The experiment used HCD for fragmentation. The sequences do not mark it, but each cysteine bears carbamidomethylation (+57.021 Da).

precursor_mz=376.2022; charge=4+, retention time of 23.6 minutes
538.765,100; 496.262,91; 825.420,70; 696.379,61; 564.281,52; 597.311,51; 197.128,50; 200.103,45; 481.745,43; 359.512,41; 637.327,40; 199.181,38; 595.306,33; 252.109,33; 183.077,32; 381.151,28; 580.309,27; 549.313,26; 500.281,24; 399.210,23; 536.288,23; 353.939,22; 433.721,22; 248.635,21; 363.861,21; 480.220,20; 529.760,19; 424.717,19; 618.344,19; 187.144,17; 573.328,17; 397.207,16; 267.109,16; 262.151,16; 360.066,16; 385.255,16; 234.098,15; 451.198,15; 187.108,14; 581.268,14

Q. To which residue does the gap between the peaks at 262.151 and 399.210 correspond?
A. A gap of 137.059 fits histidine (H), residue mass 137.059.

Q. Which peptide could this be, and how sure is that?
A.
  AQIIGGHEVTPHSR | 99%

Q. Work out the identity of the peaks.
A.
m/z 262.151: y2
m/z 399.210: y3
m/z 496.262: y4
m/z 248.635: y4++
m/z 597.311: y5
m/z 696.379: y6
m/z 825.420: y7
m/z 481.745: y8++
m/z 538.765: y10++
m/z 359.512: y10+++
m/z 595.306: y11++
m/z 397.207: y11+++
m/z 200.103: b2
m/z 529.760: y10-H2O++
m/z 183.077: b2-NH3
m/z 252.109: int GGH
m/z 267.109: int HE
m/z 381.151: int GGHE

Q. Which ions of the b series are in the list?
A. b2.

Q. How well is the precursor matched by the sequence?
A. The expected m/z is 376.2022, making the error 0.0 ppm.

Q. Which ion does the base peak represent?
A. The ion y10++ gives the peak at m/z 538.765; it corresponds to the last 10 residues (GGHEVTPHSR), charge 2+.

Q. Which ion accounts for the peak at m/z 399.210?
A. The peak at m/z 399.210 is assigned to y3, which represents the last 3 residues (HSR), charge 1+.